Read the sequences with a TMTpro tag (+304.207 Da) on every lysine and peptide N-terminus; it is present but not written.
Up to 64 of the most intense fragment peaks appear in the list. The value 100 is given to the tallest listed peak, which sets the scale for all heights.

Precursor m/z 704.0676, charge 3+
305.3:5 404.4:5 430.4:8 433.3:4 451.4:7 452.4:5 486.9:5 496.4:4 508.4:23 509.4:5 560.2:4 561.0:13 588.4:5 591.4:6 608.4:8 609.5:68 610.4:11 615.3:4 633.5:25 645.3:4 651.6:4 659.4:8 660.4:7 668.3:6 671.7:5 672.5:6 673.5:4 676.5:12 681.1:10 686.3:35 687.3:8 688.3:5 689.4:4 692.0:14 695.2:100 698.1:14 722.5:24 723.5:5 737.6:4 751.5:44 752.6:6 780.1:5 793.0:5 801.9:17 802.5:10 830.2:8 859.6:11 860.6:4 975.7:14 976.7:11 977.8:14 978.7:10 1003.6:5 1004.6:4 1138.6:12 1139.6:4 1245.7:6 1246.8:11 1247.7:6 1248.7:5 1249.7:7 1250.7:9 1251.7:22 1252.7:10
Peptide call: FGPTSGGTEIHITGK
Conf.: 0.99
Error: +4.5 ppm
Matched intensity: 57%
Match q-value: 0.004
Explained peaks: y3(2+) (305.3), y5(2+) (430.4), y1 (451.4), y6(2+) (486.9), y2 (508.4), b9-18(2+) (561.0), b3-18 (588.4), y3-18 (591.4), y3 (609.5), y3 iso1 (610.4), b11(2+) (695.2), precursor-18(3+) (698.1), y4 (722.5), y4 iso1 (723.5), b12(2+) (751.5), b13(2+) or y13(2+) (801.9), y14(2+) (830.2), y5 (859.6), y5 iso1 (860.6), b9 (1138.6), b9 iso1 (1139.6), b10 (1251.7), b10 iso1 (1252.7)

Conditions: Taxon: Drosophila melanogaster. The sample: material: larval brain; extract: streptavidin pull-down of biotinylated proteins. The proteins underwent trypsin digestion. The spectra come from Orbitrap Fusion Lumos, and fragmentation was by CID. Low-resolution MS/MS; allow 0.5 m/z on fragment masses.